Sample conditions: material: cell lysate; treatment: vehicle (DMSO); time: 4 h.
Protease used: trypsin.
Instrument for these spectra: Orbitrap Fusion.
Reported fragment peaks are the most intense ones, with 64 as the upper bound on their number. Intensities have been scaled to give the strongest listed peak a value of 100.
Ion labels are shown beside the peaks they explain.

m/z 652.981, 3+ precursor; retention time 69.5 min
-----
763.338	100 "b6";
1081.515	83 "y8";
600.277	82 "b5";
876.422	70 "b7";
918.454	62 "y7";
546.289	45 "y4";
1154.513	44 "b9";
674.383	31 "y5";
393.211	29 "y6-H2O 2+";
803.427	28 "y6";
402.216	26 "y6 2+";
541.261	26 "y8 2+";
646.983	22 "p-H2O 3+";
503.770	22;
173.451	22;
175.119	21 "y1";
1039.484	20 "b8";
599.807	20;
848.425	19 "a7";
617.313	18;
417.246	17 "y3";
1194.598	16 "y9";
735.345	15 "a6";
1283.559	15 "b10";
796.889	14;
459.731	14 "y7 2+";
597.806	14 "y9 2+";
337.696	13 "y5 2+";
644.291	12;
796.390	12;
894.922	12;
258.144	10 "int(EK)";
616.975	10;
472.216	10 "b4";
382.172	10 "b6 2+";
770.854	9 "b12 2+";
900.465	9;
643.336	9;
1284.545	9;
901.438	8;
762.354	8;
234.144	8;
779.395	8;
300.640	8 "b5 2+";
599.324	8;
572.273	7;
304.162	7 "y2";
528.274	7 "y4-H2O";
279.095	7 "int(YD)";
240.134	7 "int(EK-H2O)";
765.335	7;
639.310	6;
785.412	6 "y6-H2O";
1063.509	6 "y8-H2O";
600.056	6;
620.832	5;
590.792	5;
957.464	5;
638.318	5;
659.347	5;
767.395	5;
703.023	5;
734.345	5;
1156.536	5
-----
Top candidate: RGEEQYLYDEKELER
Posterior probability: 0.99
Other contenders: none
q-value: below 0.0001
Observed mass: 1955.921 Da
Order not fixed by the main ion series: R1-E4